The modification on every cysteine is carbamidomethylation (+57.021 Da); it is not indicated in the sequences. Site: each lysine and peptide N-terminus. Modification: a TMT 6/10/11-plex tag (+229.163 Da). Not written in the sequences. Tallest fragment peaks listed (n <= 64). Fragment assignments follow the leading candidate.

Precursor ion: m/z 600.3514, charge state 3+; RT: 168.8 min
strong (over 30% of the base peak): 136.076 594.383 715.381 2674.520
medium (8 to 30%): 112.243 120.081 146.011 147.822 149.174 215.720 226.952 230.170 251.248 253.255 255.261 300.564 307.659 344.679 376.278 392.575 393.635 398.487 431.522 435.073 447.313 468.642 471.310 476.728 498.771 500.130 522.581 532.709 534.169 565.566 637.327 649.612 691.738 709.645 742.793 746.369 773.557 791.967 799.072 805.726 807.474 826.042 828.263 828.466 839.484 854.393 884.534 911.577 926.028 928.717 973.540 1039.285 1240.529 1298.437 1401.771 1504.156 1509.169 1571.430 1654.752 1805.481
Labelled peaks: 376.28 y1 +K; 447.31 y2 +A; 594.38 y3 +F; 471.31 b2 +QI; 715.38 b4 +ED; 828.47 b5 +L; 120.08 Imm-F; 136.08 Imm-Y; 230.17 tag ion
Sequences that fit:
* QIEDLYLTFAK (confidence 99%)
Modified residues: only the fixed ones; Calculated monoisotopic mass: 1798.0282 Da; Precursor error: +2.3 ppm; Matched intensity: 25%; Protein match: Spectrin alpha (MGAL_10B045158, A0A8B6D810); Precursor neutral mass: 1798.032 Da

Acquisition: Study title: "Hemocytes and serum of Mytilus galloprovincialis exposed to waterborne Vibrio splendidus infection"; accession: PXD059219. organism=Mytilus galloprovincialis. Hemolymph pools centrifuged into hemocytes and serum; urea/thiourea/CHAPS lysis, acetone precipitation, TCEP/IAA, trypsin digestion; TMT-10plex labelling (5 control, 5 infected), high-pH reversed-phase fractionation into 8 fractions; nanoLC-MS/MS on LTQ-Orbitrap Elite. Enzyme used for proteolysis: trypsin. Spectra were acquired on LTQ Orbitrap Elite.